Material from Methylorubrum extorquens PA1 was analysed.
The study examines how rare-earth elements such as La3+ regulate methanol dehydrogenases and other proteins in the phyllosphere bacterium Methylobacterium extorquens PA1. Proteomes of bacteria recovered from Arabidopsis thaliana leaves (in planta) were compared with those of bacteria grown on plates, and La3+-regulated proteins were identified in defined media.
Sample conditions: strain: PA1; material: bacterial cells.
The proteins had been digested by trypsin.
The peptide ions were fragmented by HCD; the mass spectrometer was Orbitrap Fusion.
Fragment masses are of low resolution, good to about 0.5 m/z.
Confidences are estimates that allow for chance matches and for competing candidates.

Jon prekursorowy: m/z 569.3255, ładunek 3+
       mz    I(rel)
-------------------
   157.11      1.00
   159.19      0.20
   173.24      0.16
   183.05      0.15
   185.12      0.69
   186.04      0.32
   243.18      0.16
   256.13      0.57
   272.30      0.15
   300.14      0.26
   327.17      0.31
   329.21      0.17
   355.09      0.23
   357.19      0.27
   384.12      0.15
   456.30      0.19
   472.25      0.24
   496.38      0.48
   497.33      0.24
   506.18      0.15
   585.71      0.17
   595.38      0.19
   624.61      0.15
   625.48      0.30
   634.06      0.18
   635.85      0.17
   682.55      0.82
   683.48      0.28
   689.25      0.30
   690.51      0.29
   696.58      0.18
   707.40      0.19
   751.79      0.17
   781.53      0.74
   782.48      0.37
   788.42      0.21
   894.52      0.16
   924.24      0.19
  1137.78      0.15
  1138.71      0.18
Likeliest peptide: ALAALEGADIVSVAHLR [99%]
PTMs: none
Calculated monoisotopic mass: 1704.9523 Da
Precursor error: +1.4 ppm
Share of listed intensity explained: 54%
Bond coverage: 10 of 16
Protein: Mg-protoporphyrin IX chelatase (bchI, A0AAX3W8N2)
Observed mass: 1704.955 Da
Order taken from the database: A1-L2, G7-D9, A14-R17
Ion assignments:
- a2 or y1-H2O, 157.11
- b2, 185.12
- b3, 256.13
- b4, 327.17
- y4, 496.38
- y5, 595.38
- y12²⁺, 634.06
- y6, 682.55
- y6 M+1, 683.48
- y13²⁺, 690.51
- y7, 781.53
- y7 M+1, 782.48
- y8, 894.52
- y11, 1137.78